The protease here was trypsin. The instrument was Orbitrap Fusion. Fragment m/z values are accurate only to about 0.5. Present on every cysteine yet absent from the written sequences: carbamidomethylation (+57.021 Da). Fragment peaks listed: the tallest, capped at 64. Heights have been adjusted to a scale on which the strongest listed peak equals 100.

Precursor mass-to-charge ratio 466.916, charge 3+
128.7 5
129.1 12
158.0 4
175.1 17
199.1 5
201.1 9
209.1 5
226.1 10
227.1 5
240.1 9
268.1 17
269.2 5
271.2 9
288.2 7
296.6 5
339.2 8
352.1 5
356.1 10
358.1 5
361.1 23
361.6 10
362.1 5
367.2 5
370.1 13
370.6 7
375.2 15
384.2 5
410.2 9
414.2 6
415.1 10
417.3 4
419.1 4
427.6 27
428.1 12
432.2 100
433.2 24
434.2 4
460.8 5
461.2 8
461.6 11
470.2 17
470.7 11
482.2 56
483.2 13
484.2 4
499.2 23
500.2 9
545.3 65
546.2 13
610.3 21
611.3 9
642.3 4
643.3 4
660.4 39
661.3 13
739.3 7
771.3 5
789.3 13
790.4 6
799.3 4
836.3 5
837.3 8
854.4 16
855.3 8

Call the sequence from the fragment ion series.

The 3+ precursor at m/z 466.916 corresponds to a neutral mass of 1397.726 Da.

Reading from the C-terminal end, the y series starts at water plus a proton (19.018):
y1 175.1: +156.1 = R
y2 288.2: +113.1 = L/I
y3 375.2: +87.0 = S
y4 432.2: +57.0 = G
y5 545.3: +113.1 = L/I
y6 660.4: +115.1 = D
y7 789.3: +128.9 = E
From the final y ion to the whole peptide (MH+): 609.4 = a gap of unknown composition

b ions, from the N-terminus, starting at a proton (1.007):
b? 268.1: +267.1 = a gap of unknown composition
b? 367.2: +99.1 = V
b? 482.2: +115.0 = D
b? 610.3: +128.1 = K/Q
b? 739.3: +129.0 = E
b? 854.4: +115.1 = D

These steps get as far as (267.1 Da)VD(K/Q)EDLGSLR, leaving the gaps open. L = Leu or Ile.

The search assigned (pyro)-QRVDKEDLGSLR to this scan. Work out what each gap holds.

267.1 Da is (pyro)-QR, whose residues add up to 267.133.
The whole peptide comes to 1397.726 Da, against 1397.726 measured.

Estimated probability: 0.99
Peak identities:
ion	m/z
y4	432.2
y5	545.3
b4	482.2
y6	660.4
b7(2+)	427.6
y4 isotope	433.2
b6-H2O(2+)	361.1
b5	610.3
b2	268.1
y1	175.1
b7	854.4
y3	375.2
b6(2+)	370.1
b4 isotope	483.2
y6 isotope	661.3
y5 isotope	546.2
y7	789.3
y4-NH3	415.1
a2	240.1
y2-NH3	271.2
b5 isotope	611.3
prec-H2O(3+)	461.2
a3	339.2
b7 isotope	855.3
b7-NH3	837.3
y2	288.2
b6	739.3
y4-H2O	414.2
y7 isotope	790.4
b3	367.2
y7-H2O	771.3
y3-NH3	358.1
y1-NH3	158.0
y6-NH3	643.3
y6-H2O	642.3